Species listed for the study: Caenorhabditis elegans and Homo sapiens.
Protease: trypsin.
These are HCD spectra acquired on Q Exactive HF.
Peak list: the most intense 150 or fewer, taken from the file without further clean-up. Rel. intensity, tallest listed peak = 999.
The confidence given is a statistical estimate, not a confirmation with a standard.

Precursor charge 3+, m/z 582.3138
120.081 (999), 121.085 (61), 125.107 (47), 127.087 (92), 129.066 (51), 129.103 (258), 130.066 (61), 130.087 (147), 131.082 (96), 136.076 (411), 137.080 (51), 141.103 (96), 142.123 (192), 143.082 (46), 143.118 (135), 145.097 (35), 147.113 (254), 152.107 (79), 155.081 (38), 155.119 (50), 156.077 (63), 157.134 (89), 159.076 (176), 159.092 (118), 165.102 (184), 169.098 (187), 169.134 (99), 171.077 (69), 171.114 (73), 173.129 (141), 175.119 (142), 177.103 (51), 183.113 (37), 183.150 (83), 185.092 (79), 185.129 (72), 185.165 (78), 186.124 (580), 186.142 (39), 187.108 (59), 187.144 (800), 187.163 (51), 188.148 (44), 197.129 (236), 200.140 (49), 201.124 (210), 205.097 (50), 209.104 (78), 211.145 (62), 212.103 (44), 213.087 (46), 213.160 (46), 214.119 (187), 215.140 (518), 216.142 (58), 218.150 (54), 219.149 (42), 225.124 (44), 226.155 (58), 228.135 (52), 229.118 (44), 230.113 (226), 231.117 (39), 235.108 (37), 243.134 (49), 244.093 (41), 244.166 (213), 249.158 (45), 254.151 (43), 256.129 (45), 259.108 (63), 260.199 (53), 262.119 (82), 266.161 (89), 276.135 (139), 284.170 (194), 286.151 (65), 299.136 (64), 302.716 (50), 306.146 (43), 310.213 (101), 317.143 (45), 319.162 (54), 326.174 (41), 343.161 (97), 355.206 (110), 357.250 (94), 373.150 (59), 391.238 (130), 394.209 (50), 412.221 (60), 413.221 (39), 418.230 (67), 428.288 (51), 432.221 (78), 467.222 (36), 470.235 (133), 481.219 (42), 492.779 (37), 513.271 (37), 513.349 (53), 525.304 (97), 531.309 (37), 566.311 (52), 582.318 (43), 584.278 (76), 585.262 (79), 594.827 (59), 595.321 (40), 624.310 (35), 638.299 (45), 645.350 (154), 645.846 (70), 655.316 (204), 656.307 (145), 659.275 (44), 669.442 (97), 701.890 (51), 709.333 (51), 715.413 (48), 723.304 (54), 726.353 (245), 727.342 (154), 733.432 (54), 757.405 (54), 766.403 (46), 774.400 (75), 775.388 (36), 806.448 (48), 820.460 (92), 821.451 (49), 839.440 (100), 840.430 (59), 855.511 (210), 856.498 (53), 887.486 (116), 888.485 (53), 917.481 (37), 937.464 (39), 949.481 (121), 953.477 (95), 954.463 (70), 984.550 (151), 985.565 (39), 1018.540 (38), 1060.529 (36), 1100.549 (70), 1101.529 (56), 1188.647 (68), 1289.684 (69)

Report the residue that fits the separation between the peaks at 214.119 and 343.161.
A gap of 129.042 fits glutamate (E), residue mass 129.043.

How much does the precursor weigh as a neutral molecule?
The neutral mass is 1743.920 Da, from (m/z − 1.00728) × 3.

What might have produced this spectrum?
NVEITGFEGEGVRIPK - high

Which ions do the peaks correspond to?
147.113 y1 +K | 244.166 y2 +P | 357.250 y3 +I | 513.349 y4 +R | 669.442 y6 +GV | 855.511 y8 +GE | 984.550 y9 +E | 492.779 y9^2 | 566.311 y10^2 +F | 1188.647 y11 +G | 594.827 y11^2 | 1289.684 y12 +T | 645.350 y12^2 | 701.890 y13^2 +I | 766.403 y14^2 +E | 214.119 b2 +NV | 343.161 b3 +E | 129.103 y1-H2O | 130.087 y1-NH3 | 226.155 y2-H2O | 391.238 y7-NH3^2 | 757.405 y14-H2O^2 | 186.124 a2 | 582.318 parent^3 | 244.093 GEG internal | 306.146 TGF internal | 120.081 immonium F | 121.085 immonium F+i | 645.846 y12^2+i

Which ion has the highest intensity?
Assignment for m/z 120.081: immonium F, i.e. the immonium ion of phenylalanine.